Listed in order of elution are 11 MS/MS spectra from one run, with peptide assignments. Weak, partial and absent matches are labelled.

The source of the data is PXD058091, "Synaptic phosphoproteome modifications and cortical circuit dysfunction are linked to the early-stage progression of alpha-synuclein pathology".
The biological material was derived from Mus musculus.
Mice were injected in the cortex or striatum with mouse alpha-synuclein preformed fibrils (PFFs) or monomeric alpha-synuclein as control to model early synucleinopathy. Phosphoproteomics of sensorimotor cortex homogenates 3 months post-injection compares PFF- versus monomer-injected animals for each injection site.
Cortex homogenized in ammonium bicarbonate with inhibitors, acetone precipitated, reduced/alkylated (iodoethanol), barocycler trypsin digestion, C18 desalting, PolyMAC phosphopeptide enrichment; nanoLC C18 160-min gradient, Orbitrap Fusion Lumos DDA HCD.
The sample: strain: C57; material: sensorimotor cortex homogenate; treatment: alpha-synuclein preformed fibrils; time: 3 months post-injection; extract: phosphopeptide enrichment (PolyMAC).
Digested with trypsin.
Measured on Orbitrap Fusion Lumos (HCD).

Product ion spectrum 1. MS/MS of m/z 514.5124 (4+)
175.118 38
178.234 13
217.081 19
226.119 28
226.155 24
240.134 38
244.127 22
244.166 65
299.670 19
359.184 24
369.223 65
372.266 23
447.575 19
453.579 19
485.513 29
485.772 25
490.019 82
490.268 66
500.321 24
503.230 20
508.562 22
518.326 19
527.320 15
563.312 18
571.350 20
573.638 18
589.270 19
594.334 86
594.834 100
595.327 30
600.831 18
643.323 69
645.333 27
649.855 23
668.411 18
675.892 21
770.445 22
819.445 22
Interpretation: [Gln->pyro-Glu]-QKHTETVDKGLS[Phospho]PAQKPK (0.98)
Calculated mass: 2054.0198 Da
Labelled peaks: 244.166 [y2], 372.266 [y3], 500.321 [y4], 571.350 [y5], 668.411 [y6], 240.134 [b2], 226.155 [y2-H2O], 369.223 [y7-H3PO4 2+], 518.326 [y10-H3PO4 2+], 675.892 [y13-H3PO4 2+], 359.184 [b3-H2O], 589.270 [b5-H2O], 645.333 [b12-H3PO4 2+], 490.019 [precursor-H3PO4 4+], 490.268 [precursor-H3PO4 4+ 13C]

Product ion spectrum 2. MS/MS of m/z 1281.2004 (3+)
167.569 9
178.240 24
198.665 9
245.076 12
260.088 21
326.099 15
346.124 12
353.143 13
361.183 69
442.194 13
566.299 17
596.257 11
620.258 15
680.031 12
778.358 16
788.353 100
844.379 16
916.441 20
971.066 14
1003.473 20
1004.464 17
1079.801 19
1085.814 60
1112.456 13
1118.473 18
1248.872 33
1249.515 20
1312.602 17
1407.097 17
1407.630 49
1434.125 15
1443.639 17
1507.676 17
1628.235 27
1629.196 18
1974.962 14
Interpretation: SGDETPGSEAPGDKAVEEQGDDQDS[Phospho]EKSKPAGSDGER (0.45) / SGDET[Phospho]PGSEAPGDKAVEEQGDDQDSEKSKPAGSDGER (0.10) / something else (0.45)
Localization is not certain.
Labelled peaks for the first candidate: 361.183 [y3], 620.258 [y6], 788.353 [y8], 916.441 [y9], 1003.473 [y10], 566.299 [y11 2+], 260.088 [b3], 844.379 [y16-H3PO4 2+], 346.124 [int. DET], 442.194 [int. PGSEA]

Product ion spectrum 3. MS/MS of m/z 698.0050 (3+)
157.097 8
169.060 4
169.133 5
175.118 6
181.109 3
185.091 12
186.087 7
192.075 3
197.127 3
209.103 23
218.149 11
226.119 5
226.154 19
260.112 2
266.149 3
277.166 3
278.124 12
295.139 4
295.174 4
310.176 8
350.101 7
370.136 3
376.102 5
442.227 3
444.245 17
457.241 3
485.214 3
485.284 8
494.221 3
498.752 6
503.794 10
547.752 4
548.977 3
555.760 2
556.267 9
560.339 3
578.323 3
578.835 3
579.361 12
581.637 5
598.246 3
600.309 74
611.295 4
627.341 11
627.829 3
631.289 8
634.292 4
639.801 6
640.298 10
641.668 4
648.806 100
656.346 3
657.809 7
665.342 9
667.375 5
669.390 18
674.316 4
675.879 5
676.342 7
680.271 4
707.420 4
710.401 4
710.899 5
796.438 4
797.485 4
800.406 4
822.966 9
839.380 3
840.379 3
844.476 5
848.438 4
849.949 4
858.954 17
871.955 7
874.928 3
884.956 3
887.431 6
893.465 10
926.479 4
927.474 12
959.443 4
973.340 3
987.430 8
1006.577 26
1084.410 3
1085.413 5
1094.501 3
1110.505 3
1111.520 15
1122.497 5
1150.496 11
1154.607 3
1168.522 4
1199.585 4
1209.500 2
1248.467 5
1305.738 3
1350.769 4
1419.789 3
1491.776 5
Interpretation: AHS[Phospho]PQGEGEIPLHRGEAVK (0.90)
Calculated mass: 2090.9899 Da
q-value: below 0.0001
Organism: Mus musculus
Labelled peaks: 796.438 [y7], 1006.577 [y9], 503.794 [y9 2+], 560.339 [y10 2+], 1305.738 [y12], 1491.776 [y14], 858.954 [y16 2+], 209.103 [b2], 376.102 [b3], 973.340 [b9], 849.949 [y16-H2O 2+], 893.465 [y17-H3PO4 2+], 278.124 [b3-H3PO4], 874.928 [b17-H3PO4 2+], 181.109 [a2], 665.342 [precursor-H3PO4 3+]

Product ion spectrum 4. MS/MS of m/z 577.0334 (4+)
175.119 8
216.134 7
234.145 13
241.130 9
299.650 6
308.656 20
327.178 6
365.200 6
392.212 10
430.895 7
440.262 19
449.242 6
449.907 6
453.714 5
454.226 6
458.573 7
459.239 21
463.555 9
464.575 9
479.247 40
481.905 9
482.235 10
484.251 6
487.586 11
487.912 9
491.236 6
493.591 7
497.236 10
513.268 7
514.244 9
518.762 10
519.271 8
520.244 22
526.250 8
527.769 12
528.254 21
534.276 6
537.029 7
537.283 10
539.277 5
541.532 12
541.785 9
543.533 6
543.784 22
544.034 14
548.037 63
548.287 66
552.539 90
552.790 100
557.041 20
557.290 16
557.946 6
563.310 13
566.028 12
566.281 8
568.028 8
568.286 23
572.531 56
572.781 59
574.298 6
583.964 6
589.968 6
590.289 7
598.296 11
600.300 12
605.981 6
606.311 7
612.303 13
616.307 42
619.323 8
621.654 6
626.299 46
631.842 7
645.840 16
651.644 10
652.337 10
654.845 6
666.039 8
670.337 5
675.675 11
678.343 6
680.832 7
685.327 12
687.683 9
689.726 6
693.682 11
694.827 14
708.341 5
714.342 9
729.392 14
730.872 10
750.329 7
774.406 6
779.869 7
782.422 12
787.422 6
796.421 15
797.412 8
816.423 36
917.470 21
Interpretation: TRS[Phospho]LPDRTPFHTSLHSGTSK (0.65) / T[Phospho]RSLPDRTPFHTSLHSGTSK (0.30)
Localization is not certain.
Organism: Mus musculus
Labelled peaks for the first candidate: 234.145 [y2], 392.212 [y4], 479.247 [y5], 616.307 [y6], 308.656 [y6 2+], 729.392 [y7], 365.200 [y7 2+], 816.423 [y8], 917.470 [y9], 459.239 [y9 2+], 527.769 [y10 2+], 519.271 [y14 3+], 589.968 [y16 3+], 453.714 [b7 2+], 626.299 [b10 2+], 694.827 [b11 2+], 463.555 [b11 3+], 497.236 [b12 3+], 526.250 [b13 3+], 216.134 [y2-H2O], 598.296 [y6-H2O], 299.650 [y6-H2O 2+], 518.762 [y10-H2O 2+], 241.130 [b2-NH3], 327.178 [b3-H3PO4], 440.262 [b4-H3PO4], 652.337 [b6-H3PO4], 645.840 [b11-H3PO4 2+], 779.869 [b13-H2O 2+], 796.421 [b14-H3PO4 2+], 552.539 [precursor-H3PO4 4+], 572.531 [precursor-H2O 4+], 572.781 [precursor-NH3 4+], 552.790 [precursor-H3PO4 4+ 13C]

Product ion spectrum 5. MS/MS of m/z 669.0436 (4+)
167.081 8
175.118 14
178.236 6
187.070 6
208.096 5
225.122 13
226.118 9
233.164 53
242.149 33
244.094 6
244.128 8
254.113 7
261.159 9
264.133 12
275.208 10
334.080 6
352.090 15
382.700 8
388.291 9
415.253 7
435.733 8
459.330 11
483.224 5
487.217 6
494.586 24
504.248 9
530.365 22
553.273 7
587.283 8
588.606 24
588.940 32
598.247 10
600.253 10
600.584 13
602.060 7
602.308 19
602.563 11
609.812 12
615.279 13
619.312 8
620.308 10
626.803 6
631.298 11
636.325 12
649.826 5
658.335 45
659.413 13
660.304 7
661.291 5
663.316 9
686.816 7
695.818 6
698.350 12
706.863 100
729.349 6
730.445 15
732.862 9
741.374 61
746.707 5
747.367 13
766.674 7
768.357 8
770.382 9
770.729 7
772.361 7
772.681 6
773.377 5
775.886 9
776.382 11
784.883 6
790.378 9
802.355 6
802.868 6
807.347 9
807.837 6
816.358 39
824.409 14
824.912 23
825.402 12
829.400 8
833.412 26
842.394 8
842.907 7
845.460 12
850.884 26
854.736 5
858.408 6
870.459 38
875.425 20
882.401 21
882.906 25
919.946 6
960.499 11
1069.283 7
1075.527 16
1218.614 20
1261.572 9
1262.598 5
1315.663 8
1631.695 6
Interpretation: FIDKDQQPSGS[Phospho]EGEDDDAEAALKK (0.50) / FIDKDQQPS[Phospho]GSEGEDDDAEAALKK (0.45)
Localization is not certain.
Organism: Mus musculus
Labelled peaks for the first candidate: 275.208 [y2], 388.291 [y3], 459.330 [y4], 530.365 [y5], 659.413 [y6], 730.445 [y7], 960.499 [y9], 1075.527 [y10], 631.298 [y12 2+], 695.818 [y13 2+], 807.837 [y15 2+], 600.253 [y17 3+], 261.159 [b2], 619.312 [b5], 747.367 [b6], 875.425 [b7], 686.816 [y13-H2O 2+], 802.355 [y16-H3PO4 2+], 850.884 [y17-H3PO4 2+], 244.128 [b4-NH3 2+], 729.349 [b6-H2O], 858.408 [b7-NH3], 233.164 [a2], 487.217 [int. DKDQ], 600.584 [y17 3+ 13C]

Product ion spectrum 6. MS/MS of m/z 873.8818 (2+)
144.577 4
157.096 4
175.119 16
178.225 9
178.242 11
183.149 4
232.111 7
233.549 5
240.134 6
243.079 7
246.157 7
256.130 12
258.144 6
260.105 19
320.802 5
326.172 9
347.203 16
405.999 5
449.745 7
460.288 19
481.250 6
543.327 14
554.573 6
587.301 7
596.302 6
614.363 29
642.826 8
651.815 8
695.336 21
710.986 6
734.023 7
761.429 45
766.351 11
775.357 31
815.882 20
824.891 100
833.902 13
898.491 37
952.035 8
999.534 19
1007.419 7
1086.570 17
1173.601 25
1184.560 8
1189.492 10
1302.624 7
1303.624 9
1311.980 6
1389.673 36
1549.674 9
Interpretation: VC[Carbamidomethyl]SESSTHFAT[Phospho]LTAR (0.99)
Calculated mass: 1745.7444 Da
Organism: Mus musculus
Labelled peaks: 175.119 [y1], 246.157 [y2], 347.203 [y3], 460.288 [y4], 1184.560 [y10], 260.105 [b2], 543.327 [y5-H3PO4], 614.363 [y6-H3PO4], 761.429 [y7-H3PO4], 898.491 [y8-H3PO4], 449.745 [y8-H3PO4 2+], 999.534 [y9-H3PO4], 1086.570 [y10-H3PO4], 1173.601 [y11-H3PO4], 587.301 [y11-H3PO4 2+], 1302.624 [y12-H3PO4], 651.815 [y12-H3PO4 2+], 1389.673 [y13-H3PO4], 695.336 [y13-H3PO4 2+], 775.357 [y14-H3PO4 2+], 1189.492 [b11-H3PO4], 232.111 [a2], 824.891 [precursor-H3PO4 2+], 1303.624 [y12-H3PO4 13C]

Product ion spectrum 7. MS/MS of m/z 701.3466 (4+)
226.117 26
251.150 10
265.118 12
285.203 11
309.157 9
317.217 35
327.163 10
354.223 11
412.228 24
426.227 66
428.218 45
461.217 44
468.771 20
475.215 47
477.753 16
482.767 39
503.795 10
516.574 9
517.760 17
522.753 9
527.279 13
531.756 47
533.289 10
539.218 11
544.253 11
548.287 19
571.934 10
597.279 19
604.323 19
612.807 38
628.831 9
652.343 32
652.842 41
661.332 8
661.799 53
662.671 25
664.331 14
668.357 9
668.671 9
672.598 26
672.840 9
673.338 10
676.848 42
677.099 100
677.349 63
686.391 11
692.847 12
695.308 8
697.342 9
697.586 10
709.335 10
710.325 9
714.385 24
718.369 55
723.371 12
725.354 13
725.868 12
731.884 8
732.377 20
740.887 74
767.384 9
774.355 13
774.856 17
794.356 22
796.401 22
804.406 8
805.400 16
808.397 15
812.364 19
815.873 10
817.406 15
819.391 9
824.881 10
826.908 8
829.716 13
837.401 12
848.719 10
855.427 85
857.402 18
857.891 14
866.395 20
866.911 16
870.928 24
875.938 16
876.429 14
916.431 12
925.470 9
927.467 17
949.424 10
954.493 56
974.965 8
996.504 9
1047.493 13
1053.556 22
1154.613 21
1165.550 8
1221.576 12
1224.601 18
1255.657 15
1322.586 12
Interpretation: RKS[Phospho]SSSVHLMEPQTTVVHNATDGIK (0.35) / RKSS[Phospho]SSVHLMEPQTTVVHNATDGIK (0.30) / RKSSS[Phospho]SVHLMEPQTTVVHNATDGIK (0.25) / RKSSSS[Phospho]VHLMEPQTTVVHNATDGIK (0.05)
Localization is not certain.
Organism: Mus musculus
Labelled peaks for the first candidate: 317.217 [y3], 533.289 [y5], 604.323 [y6], 718.369 [y7], 855.427 [y8], 428.218 [y8 2+], 954.493 [y9], 477.753 [y9 2+], 1053.556 [y10], 527.279 [y10 2+], 1154.613 [y11], 1255.657 [y12], 740.887 [y14 2+], 805.400 [y15 2+], 870.928 [y16 2+], 927.467 [y17 2+], 664.331 [y18 3+], 285.203 [b2], 812.364 [b7], 949.424 [b8], 475.215 [b8 2+], 531.756 [b9 2+], 597.279 [b10 2+], 1322.586 [b11], 661.799 [b11 2+], 710.325 [b12 2+], 774.355 [b13 2+], 516.574 [b13 3+], 824.881 [b14 2+], 731.884 [y14-H2O 2+], 732.377 [y14-NH3 2+], 796.401 [y15-H2O 2+], 354.223 [b3-H3PO4], 714.385 [b7-H3PO4], 794.356 [b7-H2O], 426.227 [b8-H3PO4 2+], 482.767 [b9-H3PO4 2+], 522.753 [b9-H2O 2+], 548.287 [b10-H3PO4 2+], 1224.601 [b11-H3PO4], 612.807 [b11-H3PO4 2+], 661.332 [b12-H3PO4 2+], 725.354 [b13-H3PO4 2+], 815.873 [b14-H2O 2+], 866.395 [b15-H2O 2+], 875.938 [b16-H3PO4 2+], 916.431 [b16-NH3 2+], 925.470 [b17-H3PO4 2+], 676.848 [precursor-H3PO4 4+], 226.117 [int. PQ], 251.150 [int. HL], 309.157 [int. PQT-H2O], 327.163 [int. PQT], 677.099 [precursor-H3PO4 4+ 13C], 677.349 [precursor-H3PO4 4+ 13C2], 774.856 [b13 2+ 13C]

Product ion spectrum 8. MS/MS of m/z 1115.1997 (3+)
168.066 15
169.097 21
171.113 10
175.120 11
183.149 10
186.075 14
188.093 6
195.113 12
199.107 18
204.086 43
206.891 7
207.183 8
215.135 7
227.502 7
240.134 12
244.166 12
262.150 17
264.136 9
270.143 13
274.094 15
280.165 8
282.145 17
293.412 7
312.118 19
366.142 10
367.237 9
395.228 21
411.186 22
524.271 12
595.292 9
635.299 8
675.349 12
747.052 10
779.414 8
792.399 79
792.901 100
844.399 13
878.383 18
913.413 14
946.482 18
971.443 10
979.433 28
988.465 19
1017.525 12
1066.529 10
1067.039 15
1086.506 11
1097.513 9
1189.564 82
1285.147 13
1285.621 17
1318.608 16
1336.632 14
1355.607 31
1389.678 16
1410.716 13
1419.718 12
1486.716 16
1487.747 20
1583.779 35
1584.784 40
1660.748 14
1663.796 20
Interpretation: TPASSSETARPSNS[Phospho]PPLPPSLPLTGTAEEESR (0.80) / TPASSSETARPS[Phospho]NSPPLPPSLPLTGTAEEESR (0.05)
Localization is not certain.
Organism: Mus musculus
Labelled peaks for the first candidate: 175.120 [y1], 262.150 [y2], 411.186 [y7 2+], 878.383 [y8], 979.433 [y9], 1189.564 [y11], 595.292 [y11 2+], 1389.678 [y13], 1486.716 [y14], 1583.779 [y15], 792.399 [y15 2+], 1086.506 [y20 2+], 199.107 [b2], 270.143 [b3], 988.465 [b10], 1285.621 [y12-NH3], 971.443 [b10-NH3], 635.299 [b13-NH3 2+], 1355.607 [b14-H3PO4], 171.113 [a2], 169.097 [int. PA], 195.113 [int. PP], 282.145 [int. PPS], 395.228 [int. LPPS], 792.901 [y15 2+ 13C], 1584.784 [y15 13C]

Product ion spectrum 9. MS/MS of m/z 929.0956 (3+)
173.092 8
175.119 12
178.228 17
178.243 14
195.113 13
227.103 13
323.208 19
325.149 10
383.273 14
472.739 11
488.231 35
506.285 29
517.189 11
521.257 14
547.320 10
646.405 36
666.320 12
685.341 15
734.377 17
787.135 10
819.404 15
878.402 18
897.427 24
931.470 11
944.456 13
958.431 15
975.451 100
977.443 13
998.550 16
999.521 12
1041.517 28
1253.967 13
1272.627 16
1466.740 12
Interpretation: AGSGEDPVLAPSGT[Phospho]PPPSIPPDETFGGR (0.65) / AGSGEDPVLAPS[Phospho]GTPPPSIPPDETFGGR (0.25)
Localization is not certain.
Organism: Mus musculus
Labelled peaks for the first candidate: 175.119 [y1], 666.320 [y6], 878.402 [y8], 975.451 [y9], 488.231 [y9 2+], 1272.627 [y12], 685.341 [y13 2+], 1466.740 [y14], 517.189 [b6], 897.427 [b10], 325.149 [y6-NH3 2+], 958.431 [y9-NH3], 931.470 [y19-H3PO4 2+], 195.113 [int. PP]

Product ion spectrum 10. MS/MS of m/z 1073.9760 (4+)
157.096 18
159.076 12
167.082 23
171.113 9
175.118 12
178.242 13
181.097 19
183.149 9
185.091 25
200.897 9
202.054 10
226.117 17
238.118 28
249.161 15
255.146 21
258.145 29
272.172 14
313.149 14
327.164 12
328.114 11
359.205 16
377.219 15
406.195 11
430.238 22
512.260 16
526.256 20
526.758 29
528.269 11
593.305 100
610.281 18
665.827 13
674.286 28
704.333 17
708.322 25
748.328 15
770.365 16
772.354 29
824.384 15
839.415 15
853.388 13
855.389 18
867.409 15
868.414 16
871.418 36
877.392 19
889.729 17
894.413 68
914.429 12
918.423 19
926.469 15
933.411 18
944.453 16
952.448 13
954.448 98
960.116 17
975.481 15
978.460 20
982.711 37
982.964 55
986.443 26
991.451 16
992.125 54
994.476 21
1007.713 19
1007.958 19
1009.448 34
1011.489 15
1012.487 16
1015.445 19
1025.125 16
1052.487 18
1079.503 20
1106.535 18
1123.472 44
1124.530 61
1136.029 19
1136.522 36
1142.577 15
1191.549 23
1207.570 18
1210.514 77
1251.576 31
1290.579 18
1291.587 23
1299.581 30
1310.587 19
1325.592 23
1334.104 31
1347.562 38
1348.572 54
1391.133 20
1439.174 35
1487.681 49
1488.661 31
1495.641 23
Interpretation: GLPS[Phospho]AGSKEDVTPPLS[Phospho]PDDLKYIEEFHSNDWDYASPR (0.25) / GLPSAGS[Phospho]KEDVTPPLS[Phospho]PDDLKYIEEFHSNDWDYASPR (0.20) / GLPS[Phospho]AGSKEDVT[Phospho]PPLSPDDLKYIEEFHSNDWDYASPR (0.15) / GLPSAGS[Phospho]KEDVT[Phospho]PPLSPDDLKYIEEFHSNDWDYASPR (0.10) / something else (0.30)
Localization is not certain.
Labelled peaks for the first candidate: 175.118 [y1], 272.172 [y2], 359.205 [y3], 430.238 [y4], 593.305 [y5], 708.322 [y6], 894.413 [y7], 1009.448 [y8], 1123.472 [y9], 1210.514 [y10], 1347.562 [y11], 674.286 [y11 2+], 933.411 [y15 2+], 171.113 [b2], 255.146 [y2-NH3], 877.392 [y7-NH3], 1290.579 [y21-NH3 2+], 512.260 [b11-H3PO4 2+], 1391.133 [b25-H2O 2+], 328.114 [int. PDD], 406.195 [int. YIE], 1348.572 [y11 13C]

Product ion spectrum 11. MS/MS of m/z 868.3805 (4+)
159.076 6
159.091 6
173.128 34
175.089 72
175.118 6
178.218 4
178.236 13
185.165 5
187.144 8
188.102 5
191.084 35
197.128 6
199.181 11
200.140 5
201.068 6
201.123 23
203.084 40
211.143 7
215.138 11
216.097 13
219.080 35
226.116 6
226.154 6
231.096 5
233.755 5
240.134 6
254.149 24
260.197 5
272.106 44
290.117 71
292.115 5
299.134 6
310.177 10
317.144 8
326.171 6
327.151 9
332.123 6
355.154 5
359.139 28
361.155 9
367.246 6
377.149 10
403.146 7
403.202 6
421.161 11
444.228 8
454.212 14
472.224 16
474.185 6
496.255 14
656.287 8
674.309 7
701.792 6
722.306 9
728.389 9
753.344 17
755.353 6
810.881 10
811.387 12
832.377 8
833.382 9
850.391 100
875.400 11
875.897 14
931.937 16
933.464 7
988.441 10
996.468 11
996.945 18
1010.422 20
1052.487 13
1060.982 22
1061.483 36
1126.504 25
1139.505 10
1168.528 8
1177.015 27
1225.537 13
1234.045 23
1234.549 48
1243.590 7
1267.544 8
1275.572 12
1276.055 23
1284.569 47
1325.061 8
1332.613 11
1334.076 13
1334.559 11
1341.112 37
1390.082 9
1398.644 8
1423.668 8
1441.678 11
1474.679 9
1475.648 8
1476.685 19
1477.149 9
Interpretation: AMSMASILTNTMEELEES[Phospho]RQKC[Carbamidomethyl]PPC[Carbamidomethyl]WYK (0.99)
Calculated mass: 3469.4886 Da
Organism: Mus musculus
Labelled peaks: 310.177 [y2], 496.255 [y3], 656.287 [y4], 753.344 [y5], 850.391 [y6], 1010.422 [y7], 203.084 [b2], 290.117 [b3], 421.161 [b4], 810.881 [y12-H3PO4 2+], 875.400 [y13-H3PO4 2+], 931.937 [y14-H3PO4 2+], 996.468 [y15-H3PO4 2+], 1060.982 [y16-H3PO4 2+], 1126.504 [y17-H3PO4 2+], 1177.015 [y18-H3PO4 2+], 1234.045 [y19-H3PO4 2+], 1284.569 [y20-H3PO4 2+], 1341.112 [y21-H3PO4 2+], 1476.685 [y24-H3PO4 2+], 272.106 [b3-H2O], 403.146 [b4-H2O], 474.185 [b5-H2O], 1234.549 [b12-H2O], 175.089 [a2], 159.076 [int. AS], 173.128 [int. SI-CO], 187.144 [int. LT-CO], 188.102 [int. TN-CO], 191.084 [int. MS-CO], 197.128 [int. LT-H2O], 201.068 [int. MS-H2O], 201.123 [int. SI], 215.138 [int. LT], 216.097 [int. TN], 219.080 [int. MS], 299.134 [int. TNT-H2O], 317.144 [int. TNT], 377.149 [int. SMAS], 403.202 [int. MASI], 159.091 [W immonium], 811.387 [y12-H3PO4 2+ 13C], 875.897 [y13-H3PO4 2+ 13C], 1061.483 [y16-H3PO4 2+ 13C]